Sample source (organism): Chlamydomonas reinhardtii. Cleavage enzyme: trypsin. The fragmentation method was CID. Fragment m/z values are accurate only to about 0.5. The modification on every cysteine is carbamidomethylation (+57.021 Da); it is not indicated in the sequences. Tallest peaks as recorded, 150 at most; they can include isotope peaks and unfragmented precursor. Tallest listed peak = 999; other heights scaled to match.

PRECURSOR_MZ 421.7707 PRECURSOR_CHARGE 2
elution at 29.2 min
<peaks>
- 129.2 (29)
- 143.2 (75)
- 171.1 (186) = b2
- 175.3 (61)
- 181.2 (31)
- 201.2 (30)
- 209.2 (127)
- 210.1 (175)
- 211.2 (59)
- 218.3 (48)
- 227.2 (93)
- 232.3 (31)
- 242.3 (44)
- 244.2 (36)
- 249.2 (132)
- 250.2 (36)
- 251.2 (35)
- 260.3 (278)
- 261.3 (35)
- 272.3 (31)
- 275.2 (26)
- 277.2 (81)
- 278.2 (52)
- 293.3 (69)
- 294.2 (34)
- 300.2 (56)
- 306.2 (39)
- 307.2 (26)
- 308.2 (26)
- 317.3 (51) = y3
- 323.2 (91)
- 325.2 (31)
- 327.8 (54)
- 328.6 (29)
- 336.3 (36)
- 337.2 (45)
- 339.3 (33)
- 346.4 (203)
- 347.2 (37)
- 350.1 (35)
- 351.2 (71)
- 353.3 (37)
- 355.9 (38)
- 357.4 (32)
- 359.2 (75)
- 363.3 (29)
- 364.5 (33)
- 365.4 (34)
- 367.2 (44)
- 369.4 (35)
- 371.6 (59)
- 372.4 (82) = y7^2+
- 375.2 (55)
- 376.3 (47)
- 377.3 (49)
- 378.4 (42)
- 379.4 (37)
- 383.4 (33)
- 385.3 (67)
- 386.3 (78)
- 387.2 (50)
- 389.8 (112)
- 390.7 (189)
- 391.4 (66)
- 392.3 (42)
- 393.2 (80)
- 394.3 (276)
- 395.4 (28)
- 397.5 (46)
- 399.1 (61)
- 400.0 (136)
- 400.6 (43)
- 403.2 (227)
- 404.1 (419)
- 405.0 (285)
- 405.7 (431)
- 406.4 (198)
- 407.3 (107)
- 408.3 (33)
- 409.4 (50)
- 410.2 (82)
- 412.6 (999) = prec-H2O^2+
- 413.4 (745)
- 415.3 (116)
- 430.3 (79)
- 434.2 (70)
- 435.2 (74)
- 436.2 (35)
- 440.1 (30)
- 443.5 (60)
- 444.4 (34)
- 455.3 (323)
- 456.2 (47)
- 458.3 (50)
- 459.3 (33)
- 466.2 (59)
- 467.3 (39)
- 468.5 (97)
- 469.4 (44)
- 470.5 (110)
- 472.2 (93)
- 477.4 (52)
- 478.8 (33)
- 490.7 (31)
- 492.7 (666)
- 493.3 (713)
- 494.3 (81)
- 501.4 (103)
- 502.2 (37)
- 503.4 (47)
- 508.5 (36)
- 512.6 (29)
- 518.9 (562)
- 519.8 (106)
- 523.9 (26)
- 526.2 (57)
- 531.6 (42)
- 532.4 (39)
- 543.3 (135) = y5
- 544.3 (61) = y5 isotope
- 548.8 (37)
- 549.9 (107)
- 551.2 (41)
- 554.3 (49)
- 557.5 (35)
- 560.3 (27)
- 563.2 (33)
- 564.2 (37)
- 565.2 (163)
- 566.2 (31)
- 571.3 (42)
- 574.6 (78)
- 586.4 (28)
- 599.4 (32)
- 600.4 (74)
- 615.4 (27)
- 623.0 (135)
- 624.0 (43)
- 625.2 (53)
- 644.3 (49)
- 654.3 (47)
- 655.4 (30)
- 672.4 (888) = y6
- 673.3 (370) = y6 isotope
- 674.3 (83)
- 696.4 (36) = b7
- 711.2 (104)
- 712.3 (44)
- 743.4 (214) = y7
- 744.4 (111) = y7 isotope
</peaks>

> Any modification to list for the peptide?
No, nothing to report.

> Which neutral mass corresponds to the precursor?
It is 841.527 Da, since (m/z − 1.00728) × 2 gives that value.

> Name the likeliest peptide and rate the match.
- VAELLVAK [confident, 99%]

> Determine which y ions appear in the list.
y3, y5, y6 and y7.